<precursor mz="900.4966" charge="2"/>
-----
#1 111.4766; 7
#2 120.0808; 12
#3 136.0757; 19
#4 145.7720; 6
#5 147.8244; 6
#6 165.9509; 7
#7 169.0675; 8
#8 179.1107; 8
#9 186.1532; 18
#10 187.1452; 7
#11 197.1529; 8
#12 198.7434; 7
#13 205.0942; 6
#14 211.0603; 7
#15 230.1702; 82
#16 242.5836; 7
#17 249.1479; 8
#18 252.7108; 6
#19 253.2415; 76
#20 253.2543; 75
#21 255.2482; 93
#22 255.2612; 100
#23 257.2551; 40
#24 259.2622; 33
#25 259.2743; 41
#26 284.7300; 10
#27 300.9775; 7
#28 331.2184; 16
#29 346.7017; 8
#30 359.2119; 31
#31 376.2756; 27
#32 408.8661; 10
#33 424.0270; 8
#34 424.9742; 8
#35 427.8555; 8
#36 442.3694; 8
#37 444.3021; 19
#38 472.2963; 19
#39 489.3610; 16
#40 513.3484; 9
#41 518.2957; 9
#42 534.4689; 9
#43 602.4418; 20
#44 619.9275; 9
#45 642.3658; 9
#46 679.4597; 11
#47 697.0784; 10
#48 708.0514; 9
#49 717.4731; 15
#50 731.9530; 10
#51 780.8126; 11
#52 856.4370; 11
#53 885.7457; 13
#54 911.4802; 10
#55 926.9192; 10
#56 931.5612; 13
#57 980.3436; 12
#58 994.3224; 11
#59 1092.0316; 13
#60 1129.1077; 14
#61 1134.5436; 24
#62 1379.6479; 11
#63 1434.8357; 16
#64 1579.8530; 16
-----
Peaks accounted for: 136.08 = Y immonium; 230.17 = tag ion; 331.22 = a1; 359.21 = b1; 376.28 = y1; 444.30 = a2; 472.30 = b2; 489.36 = y2; 602.44 = y3; 642.37 = b4-CH4SO; 717.47 = y4; 931.56 = y6; 1134.54 = b8-CH4SO
Peptide call: [TMT6plex]-ELM[Oxidation]SYVDDILK[TMT6plex]
Conf.: secure
Mods: a TMT 6/10/11-plex tag on the N-terminus, oxidation on M3 and a TMT 6/10/11-plex tag on K11; Molecular formula: C75[13C]8H136N14[15N]2O25S; Monoisotopic mass: 1798.9792 Da; Precursor error: -0.3 ppm; Backbone bonds with an ion: 7 of 10; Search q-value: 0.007; Species: Mytilus galloprovincialis; Measured neutral mass: 1798.979 Da; Order not shown by the fragments: M3-Y5, V6-D7

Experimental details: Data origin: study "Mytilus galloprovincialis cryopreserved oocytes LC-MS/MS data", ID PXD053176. The sample is from Mytilus galloprovincialis. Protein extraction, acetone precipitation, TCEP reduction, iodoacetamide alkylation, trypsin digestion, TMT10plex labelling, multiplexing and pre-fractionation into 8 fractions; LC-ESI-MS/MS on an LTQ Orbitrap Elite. Experimental condition: material: oocytes; multiplexed conditions: seawater control, DMSO 1.5 M, ethylene glycol 1.5 M, each cryoprotectant with flash freezing or monitored slow freezing; fraction: 4. Proteins were subjected to digestion with trypsin. Spectra from LTQ Orbitrap Elite.